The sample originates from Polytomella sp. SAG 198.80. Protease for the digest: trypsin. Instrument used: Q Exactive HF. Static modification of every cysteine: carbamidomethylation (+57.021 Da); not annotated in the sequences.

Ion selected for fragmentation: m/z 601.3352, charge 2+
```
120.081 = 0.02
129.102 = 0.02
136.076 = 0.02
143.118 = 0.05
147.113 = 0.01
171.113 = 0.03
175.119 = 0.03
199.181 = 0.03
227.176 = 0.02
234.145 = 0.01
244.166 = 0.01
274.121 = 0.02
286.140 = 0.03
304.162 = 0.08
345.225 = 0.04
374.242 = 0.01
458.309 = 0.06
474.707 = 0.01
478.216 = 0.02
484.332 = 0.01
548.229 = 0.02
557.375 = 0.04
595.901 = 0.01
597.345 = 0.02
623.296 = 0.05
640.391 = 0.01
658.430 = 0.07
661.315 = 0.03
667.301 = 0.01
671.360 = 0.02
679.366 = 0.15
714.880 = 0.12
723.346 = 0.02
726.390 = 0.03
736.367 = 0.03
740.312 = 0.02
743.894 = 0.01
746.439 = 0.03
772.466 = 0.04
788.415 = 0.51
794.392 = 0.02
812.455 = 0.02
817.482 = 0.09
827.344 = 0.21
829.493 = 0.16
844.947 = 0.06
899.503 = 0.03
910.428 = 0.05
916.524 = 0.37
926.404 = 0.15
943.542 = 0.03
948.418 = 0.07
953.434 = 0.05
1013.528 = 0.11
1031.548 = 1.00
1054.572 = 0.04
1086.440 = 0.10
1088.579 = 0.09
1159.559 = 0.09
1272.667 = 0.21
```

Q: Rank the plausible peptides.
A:
1. AVDSGNTVIGLR	99%

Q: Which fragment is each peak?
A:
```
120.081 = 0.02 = ?
129.102 = 0.02 = ?
136.076 = 0.02 = ?
143.118 = 0.05 = a2
147.113 = 0.01 = ?
171.113 = 0.03 = b2
175.119 = 0.03 = y1
199.181 = 0.03 = ?
227.176 = 0.02 = ?
234.145 = 0.01 = ?
244.166 = 0.01 = ?
274.121 = 0.02 = ?
286.140 = 0.03 = b3
304.162 = 0.08 = ?
345.225 = 0.04 = y3
374.242 = 0.01 = ?
458.309 = 0.06 = y4
474.707 = 0.01 = ?
478.216 = 0.02 = ?
484.332 = 0.01 = ?
548.229 = 0.02 = ?
557.375 = 0.04 = y5
595.901 = 0.01 = ?
597.345 = 0.02 = ?
623.296 = 0.05 = ?
640.391 = 0.01 = ?
658.430 = 0.07 = y6
661.315 = 0.03 = ?
667.301 = 0.01 = ?
671.360 = 0.02 = ?
679.366 = 0.15 = ?
714.880 = 0.12 = ?
723.346 = 0.02 = ?
726.390 = 0.03 = ?
736.367 = 0.03 = ?
740.312 = 0.02 = ?
743.894 = 0.01 = ?
746.439 = 0.03 = ?
772.466 = 0.04 = y7
788.415 = 0.51 = ?
794.392 = 0.02 = ?
812.455 = 0.02 = y8-NH3
817.482 = 0.09 = ?
827.344 = 0.21 = ?
829.493 = 0.16 = y8
844.947 = 0.06 = ?
899.503 = 0.03 = y9-NH3
910.428 = 0.05 = ?
916.524 = 0.37 = y9
926.404 = 0.15 = ?
943.542 = 0.03 = ?
948.418 = 0.07 = ?
953.434 = 0.05 = ?
1013.528 = 0.11 = ?
1031.548 = 1.00 = y10
1054.572 = 0.04 = ?
1086.440 = 0.10 = ?
1088.579 = 0.09 = ?
1159.559 = 0.09 = ?
1272.667 = 0.21 = ?
```

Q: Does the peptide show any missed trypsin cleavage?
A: No missed sites.

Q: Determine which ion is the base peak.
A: The peak at m/z 1031.548 is the ion y10, which here means the last 10 residues (DSGNTVIGLR), charge 1+.